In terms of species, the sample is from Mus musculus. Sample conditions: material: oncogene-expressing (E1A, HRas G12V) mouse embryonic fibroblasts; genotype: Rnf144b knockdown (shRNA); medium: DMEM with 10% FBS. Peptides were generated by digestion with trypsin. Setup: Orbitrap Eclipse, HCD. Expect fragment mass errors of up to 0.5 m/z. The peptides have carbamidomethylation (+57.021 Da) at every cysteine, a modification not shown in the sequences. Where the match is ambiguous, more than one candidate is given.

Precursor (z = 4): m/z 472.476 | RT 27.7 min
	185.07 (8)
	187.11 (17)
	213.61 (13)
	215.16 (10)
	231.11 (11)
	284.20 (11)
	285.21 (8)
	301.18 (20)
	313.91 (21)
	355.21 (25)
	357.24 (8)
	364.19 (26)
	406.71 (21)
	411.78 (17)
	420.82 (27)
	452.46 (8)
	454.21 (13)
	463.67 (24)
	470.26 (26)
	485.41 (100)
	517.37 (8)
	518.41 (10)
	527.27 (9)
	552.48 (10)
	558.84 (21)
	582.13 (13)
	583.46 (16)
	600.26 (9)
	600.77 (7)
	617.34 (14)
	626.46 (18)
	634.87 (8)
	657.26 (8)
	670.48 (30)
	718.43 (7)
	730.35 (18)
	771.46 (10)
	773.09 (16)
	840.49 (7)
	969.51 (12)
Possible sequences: {"RCHDGTLEFTSIDAHK": "confident"}
Elemental formula: C79H123N25O27S | Calculated mass: 1885.8741 Da | Explained intensity: 52% | Backbone bonds with an ion: 11 of 15 | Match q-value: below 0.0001 | From protein: Serine/threonine-protein kinase VRK1 (Vrk1, Q80X41) | Taxon: Mus musculus
Interpreted peaks:
485.41 b8^2+
670.48 y6
420.82 b7^2+
470.26 y4
364.19 b6^2+
355.21 y3
313.91 b5^2+
558.84 b9^2+
583.46 y5
454.21 b3
969.51 b8
284.20 y2
771.46 y7
840.49 b7